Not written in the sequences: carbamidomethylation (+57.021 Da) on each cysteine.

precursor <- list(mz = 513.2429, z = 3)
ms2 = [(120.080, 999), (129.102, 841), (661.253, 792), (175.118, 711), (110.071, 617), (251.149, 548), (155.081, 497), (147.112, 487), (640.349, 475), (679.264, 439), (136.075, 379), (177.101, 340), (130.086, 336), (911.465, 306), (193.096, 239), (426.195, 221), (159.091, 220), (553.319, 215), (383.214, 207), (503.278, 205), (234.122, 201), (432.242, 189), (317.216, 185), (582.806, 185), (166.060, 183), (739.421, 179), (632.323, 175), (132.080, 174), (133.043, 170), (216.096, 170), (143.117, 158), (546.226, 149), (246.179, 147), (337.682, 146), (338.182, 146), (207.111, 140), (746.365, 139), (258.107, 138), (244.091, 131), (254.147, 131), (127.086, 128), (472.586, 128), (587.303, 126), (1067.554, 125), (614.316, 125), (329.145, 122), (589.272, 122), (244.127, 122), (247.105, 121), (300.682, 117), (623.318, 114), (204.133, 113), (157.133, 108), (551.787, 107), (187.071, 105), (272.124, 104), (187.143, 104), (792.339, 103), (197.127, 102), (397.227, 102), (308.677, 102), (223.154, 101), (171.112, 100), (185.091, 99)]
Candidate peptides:
1. EYRDDLNEADAVK (very strong, 99%)
Mods: none; Chemical formula: C64H100N18O26; Precursor error: +0.8 ppm; Bonds covered: 8 of 12; Protein match: Proteasome subunit beta (PHATRDRAFT_19341, B7FVS5); Neutral mass: 1536.707 Da; Residues the ladder does not order: E1-D5
Matched peaks:
mz,ion
129.102,y1-H2O
661.253,b5-H2O
147.112,y1
679.264,b5
136.075,Imm-Y
130.086,y1-NH3
503.278,y5
432.242,y4
317.216,y3
632.323,y6
546.226,b4-H2O
246.179,y2
746.365,y7
258.107,int(ADA)
614.316,y6-H2O
792.339,b6

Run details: The material is from Phaeodactylum tricornutum. Recorded for this sample: material: cells. Proteins were subjected to digestion with trypsin. Which instrument? Q Exactive Plus.